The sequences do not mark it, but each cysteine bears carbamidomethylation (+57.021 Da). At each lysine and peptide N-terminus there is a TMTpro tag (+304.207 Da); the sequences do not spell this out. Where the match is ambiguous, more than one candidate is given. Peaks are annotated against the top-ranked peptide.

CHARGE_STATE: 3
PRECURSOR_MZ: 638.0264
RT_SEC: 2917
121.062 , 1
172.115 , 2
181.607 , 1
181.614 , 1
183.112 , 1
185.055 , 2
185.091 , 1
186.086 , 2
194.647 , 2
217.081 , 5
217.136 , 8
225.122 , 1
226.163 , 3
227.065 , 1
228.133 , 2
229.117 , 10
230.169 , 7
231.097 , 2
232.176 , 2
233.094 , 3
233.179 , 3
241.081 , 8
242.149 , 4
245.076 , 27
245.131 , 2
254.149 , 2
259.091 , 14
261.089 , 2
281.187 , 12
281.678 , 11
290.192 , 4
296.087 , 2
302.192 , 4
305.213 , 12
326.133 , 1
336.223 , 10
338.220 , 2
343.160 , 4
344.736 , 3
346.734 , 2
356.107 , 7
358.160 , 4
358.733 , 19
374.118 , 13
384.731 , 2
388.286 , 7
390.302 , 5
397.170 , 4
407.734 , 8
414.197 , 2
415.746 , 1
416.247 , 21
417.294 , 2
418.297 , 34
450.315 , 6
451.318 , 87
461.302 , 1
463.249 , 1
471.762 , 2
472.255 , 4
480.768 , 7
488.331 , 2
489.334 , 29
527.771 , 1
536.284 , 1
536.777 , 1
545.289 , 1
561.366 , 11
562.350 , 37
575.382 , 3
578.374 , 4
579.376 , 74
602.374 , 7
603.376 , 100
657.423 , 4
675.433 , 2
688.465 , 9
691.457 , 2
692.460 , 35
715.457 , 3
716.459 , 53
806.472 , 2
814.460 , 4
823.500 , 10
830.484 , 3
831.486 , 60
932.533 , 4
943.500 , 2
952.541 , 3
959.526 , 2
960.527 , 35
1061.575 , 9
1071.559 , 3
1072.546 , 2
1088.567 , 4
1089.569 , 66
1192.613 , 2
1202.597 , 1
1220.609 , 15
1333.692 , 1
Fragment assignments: internal AN = 186.09, internal DE-28 = 217.08, internal ML-28 = 217.14, y1^2+ = 226.16, internal DE-18 = 227.07, internal NI = 228.13, internal ID = 229.12, internal EE-28 = 231.10, internal EM-28 = 233.09, internal EE-18 = 241.08, internal LQ = 242.15, internal DE = 245.08, internal ML = 245.13, internal EE = 259.09, internal EM = 261.09, y2-17^2+ = 281.68, y2^2+ = 290.19, cleaved tag = 305.21, y3-17^2+ = 338.22, internal NID = 343.16, y3^2+ = 346.73, internal DEE-18 = 356.11, internal IDE = 358.16, internal DEE = 374.12, a1 = 390.30, internal ANID = 414.20, b1 = 418.30, y1 = 451.32, b2 = 489.33, y2-18 = 561.37, y2-17 = 562.35, a3 = 575.38, y2 = 579.38, b3 = 603.38, y3-17 = 675.43, a4 = 688.47, y3 = 692.46, b4 = 716.46, y4-17 = 806.47, b5-17 = 814.46, y4 = 823.50, b5 = 831.49, a6 = 932.53, b6-17 = 943.50, y5 = 952.54, b6 = 960.53, a7 = 1061.58, b7-18 = 1071.56, b7-17 = 1072.55, b7 = 1089.57, a8 = 1192.61, b8-18 = 1202.60, b8 = 1220.61, b9 = 1333.69
Rank 1: LANIDEEMLQK
Conf.: 99%
Alternative assignments: none
Chemical formula: C71[13C]14H144N16[15N]4O26S; Calculated mass: 1911.0632 Da; Bonds covered: 10 of 10; From protein: Arginine--tRNA ligase, cytoplasmic (RARS1, P54136); Position in protein: 547-557; Neutral mass: 1911.057 Da; Order taken from the database: none

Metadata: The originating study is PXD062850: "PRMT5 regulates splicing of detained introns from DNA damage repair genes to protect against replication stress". The sample material stems from Homo sapiens. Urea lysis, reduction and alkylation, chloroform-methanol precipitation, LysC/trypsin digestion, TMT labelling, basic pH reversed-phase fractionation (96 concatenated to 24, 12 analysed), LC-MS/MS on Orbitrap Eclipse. The sample: material: Merkel cell carcinoma cells. Proteolysis was carried out with trypsin. Precursors were fragmented using HCD; instrument: Orbitrap Eclipse.